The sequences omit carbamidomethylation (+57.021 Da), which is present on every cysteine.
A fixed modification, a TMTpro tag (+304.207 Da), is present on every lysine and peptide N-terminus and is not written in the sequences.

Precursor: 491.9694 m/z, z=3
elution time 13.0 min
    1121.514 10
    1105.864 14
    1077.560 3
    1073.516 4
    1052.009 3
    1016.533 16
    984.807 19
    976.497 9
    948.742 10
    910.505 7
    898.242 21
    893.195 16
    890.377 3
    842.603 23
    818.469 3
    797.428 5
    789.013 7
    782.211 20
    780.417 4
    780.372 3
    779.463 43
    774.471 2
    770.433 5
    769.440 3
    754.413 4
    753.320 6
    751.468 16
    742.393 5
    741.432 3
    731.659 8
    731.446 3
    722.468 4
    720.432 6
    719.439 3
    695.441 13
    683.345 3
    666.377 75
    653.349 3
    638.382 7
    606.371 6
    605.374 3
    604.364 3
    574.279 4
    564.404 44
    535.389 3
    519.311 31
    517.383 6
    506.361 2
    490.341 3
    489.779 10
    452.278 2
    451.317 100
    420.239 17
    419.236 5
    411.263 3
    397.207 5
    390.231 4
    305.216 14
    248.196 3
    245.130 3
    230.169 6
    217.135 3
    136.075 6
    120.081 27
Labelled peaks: 451.317 y1 +K; 564.404 y2 +L; 695.441 y3 +M; 420.239 b1 +D; 519.311 b2 +V; 666.377 b3 +F; 779.463 b4 +L; 910.505 b5 +M; 638.382 a3; 751.468 a4; 217.135 int(LM-CO); 245.130 int(LM); 120.081 imm(F); 305.216 whole tag
Potential peptides:
1. DVFLMLK	99%
Elemental formula: C57[13C]14H118N10[15N]4O16S; Precursor error: -4.0 ppm; Intensity explained: 55%; Backbone bonds with an ion: 6 of 6; Organism: Homo sapiens

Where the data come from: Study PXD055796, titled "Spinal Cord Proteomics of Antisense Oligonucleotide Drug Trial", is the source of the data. Taxon: Homo sapiens. The sample: run type: fraction series; material: spinal cord tissue; extract: high-pH reversed-phase peptide fraction; fraction: 28. Digestion: trypsin. Mass spectrometer Orbitrap Astral, fragmentation HCD.